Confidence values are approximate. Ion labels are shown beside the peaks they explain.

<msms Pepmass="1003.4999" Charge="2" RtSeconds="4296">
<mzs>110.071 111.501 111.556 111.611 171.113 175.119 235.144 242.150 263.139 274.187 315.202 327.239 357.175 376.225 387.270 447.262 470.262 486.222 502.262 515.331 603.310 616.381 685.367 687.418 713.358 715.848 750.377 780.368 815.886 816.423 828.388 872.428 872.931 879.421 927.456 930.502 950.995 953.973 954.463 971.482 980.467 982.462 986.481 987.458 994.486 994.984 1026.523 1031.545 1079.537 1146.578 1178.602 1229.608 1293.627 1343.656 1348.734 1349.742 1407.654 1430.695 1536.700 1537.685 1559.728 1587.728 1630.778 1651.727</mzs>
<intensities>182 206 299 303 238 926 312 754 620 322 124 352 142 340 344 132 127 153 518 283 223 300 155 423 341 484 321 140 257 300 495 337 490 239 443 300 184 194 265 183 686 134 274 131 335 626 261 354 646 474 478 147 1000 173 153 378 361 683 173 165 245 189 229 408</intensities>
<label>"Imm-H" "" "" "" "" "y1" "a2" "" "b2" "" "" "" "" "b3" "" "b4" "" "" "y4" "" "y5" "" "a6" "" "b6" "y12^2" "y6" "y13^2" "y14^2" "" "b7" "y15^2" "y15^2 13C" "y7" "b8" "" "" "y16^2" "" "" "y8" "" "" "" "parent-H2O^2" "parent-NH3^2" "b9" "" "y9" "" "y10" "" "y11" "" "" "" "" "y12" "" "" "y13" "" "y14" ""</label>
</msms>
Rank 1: VYLAEHDVVTEFTPTER (99%)
Elemental formula: C90H136N22O30 | Error: +3.0 ppm | Bond coverage: 14 of 16 | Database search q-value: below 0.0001 | Precursor neutral mass: 2004.985 Da | Order taken from the database: P14-E16

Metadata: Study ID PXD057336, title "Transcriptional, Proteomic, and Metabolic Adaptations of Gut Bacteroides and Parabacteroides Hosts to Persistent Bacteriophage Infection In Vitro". The protease used was trypsin. Instrument used: Orbitrap Exploris 480. Fragmentation used: HCD.